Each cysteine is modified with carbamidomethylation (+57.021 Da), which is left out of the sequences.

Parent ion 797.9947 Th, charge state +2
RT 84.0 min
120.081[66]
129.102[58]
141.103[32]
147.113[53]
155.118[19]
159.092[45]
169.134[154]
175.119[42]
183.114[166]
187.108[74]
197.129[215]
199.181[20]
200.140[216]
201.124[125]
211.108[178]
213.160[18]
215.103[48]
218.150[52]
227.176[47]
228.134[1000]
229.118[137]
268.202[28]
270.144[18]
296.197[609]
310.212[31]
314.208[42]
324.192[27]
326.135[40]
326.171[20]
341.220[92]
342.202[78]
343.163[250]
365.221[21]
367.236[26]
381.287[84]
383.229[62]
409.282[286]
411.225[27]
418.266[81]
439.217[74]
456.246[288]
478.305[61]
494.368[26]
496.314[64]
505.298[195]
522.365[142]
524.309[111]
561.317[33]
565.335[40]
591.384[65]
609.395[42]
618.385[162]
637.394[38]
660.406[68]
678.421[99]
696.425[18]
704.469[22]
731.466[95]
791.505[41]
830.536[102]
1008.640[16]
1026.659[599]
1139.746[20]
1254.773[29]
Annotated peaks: 147.113: y_1 +K; 218.150: y_2 +A; 418.266: y_4 +SI; 505.298: y_5 +S; 618.385: y_6 +L; 731.466: y_7 +I; 830.536: y_8 +V; 1026.659: y_10 +PV; 1139.746: y_11 +I; 1254.773: y_12 +D; 228.134: b_2 +LN; 341.220: b_3 +I; 456.246: b_4 +D; 129.102: y_1-H2O; 201.124: y_2-NH3; 314.208: y_3-NH3; 1008.640: y_10-H2O; 211.108: b_2-NH3; 324.192: b_3-NH3; 439.217: b_4-NH3; 200.140: a_2; 169.134: internal PV-CO; 197.129: internal PV; 199.181: internal IL-CO; 213.160: internal VI; 227.176: internal IL; 229.118: internal ID; 296.197: internal PVV; 310.212: internal IPV; 326.171: internal DIP; 342.202: internal IDI; 343.163: internal NID; 409.282: internal IPVV; 522.365: internal PVVIL; 609.395: internal PVVILS
Ranking:
1) LNIDIPVVILSSIAK - very high
Modifications: none
Monoisotopic mass: 1593.9705 Da
Matched intensity: 79%
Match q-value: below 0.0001
From protein: Protein-glutamate methylesterase/protein-glutamine glutaminase (cheB, A0A0B7GRT4)
Order not shown by the fragments: L1-N2, P6-V7, S12-I13

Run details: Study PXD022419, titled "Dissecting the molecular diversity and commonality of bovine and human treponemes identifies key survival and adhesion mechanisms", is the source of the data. Conditions of this sample: material: cell pellet. The digestion used trypsin. MS instrument: Q Exactive.